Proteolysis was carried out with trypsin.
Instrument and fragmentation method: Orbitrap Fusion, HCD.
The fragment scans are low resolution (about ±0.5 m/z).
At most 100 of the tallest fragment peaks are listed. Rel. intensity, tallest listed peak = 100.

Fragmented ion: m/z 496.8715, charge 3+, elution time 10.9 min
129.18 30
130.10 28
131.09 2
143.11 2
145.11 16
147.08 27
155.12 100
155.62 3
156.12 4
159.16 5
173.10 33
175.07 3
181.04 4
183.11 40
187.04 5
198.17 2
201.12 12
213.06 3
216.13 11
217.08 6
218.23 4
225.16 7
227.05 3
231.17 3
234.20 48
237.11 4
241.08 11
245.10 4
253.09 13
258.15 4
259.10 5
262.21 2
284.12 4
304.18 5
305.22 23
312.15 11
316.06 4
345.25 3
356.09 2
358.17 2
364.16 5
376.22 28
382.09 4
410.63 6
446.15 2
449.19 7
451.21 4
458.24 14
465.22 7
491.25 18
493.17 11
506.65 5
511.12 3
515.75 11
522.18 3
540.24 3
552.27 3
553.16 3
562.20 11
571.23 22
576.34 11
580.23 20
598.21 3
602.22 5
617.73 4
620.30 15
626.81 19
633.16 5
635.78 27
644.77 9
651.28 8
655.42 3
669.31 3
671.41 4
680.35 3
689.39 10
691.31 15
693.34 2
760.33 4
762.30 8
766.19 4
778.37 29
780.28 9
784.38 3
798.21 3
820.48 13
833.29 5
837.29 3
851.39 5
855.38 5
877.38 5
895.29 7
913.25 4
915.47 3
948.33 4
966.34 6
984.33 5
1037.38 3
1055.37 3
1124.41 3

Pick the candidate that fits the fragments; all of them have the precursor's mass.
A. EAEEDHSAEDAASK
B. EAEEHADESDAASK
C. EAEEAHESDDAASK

EAEEDHSAEDAASK, candidate A.

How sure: secure, 99%
Fragment ions:
- y1-18, 129.18
- y1, 147.08
- a2, 173.10
- b2-18, 183.11
- b2, 201.12
- y2-18, 216.13
- y2, 234.20
- y3, 305.22
- b3-18, 312.15
- y4-18, 358.17
- y4, 376.22
- y9(2+), 458.24
- y5, 491.25
- y10(2+), 515.75
- y11-18(2+), 571.23
- y11(2+), 580.23
- y6, 620.30
- y12-18(2+), 635.78
- y12(2+), 644.77
- y13(2+), 680.35
- y7, 691.31
- y8, 778.37
- b7-18, 780.28
- b7, 798.21
- y9, 915.47